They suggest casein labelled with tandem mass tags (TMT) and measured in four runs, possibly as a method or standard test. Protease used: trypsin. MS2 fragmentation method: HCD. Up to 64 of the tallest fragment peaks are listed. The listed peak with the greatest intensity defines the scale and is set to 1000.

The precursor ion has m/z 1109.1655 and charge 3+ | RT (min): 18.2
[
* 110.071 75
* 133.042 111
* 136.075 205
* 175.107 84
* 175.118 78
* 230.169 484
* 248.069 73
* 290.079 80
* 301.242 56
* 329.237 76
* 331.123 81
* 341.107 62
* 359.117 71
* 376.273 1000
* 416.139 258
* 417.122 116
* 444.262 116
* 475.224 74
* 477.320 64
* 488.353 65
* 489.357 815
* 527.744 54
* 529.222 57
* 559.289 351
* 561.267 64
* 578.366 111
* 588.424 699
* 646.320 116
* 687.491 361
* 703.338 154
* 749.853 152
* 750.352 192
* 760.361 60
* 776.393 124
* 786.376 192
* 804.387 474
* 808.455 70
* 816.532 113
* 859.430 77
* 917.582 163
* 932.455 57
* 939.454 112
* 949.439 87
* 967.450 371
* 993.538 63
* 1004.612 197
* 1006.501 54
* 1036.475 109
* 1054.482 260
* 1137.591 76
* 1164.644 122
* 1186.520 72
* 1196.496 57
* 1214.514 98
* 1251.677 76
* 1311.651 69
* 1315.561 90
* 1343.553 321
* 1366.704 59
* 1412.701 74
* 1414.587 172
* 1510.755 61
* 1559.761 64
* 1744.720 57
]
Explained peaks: 133.042 = imm C(cam), 136.075 = imm Y, 230.169 = whole tag, 248.069 = internal SC(cam), 290.079 = internal C(cam)E, 301.242 = a1, 329.237 = b1, 331.123 = internal TND, 376.273 = y1, 444.262 = b2, 489.357 = y2, 559.289 = b3, 588.424 = y3, 646.320 = b4, 687.491 = y4, 703.338 = b5, 776.393 = a6, 786.376 = b6-H2O, 804.387 = b6, 816.532 = y5, 917.582 = y6, 939.454 = a7, 949.439 = b7-H2O, 967.450 = b7, 1004.612 = y7, 1036.475 = b8-H2O, 1054.482 = b8, 1164.644 = y8, 1186.520 = a9, 1196.496 = b9-H2O, 1214.514 = b9, 1251.677 = y9, 1315.561 = a10, 1343.553 = b10, 1366.704 = y10, 1414.587 = b11, 1510.755 = y12, 1744.720 = b14
Candidates:
* (tmt)-VDDSGTYSC(cam)EATNDAGSDSC(cam)STEVVIK(tmt) - 0.99
Monoisotopic mass: 3324.5015 Da
Precursor error: -8.1 ppm
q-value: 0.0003
Order not fixed by the main ion series: T12-D14, G16-S17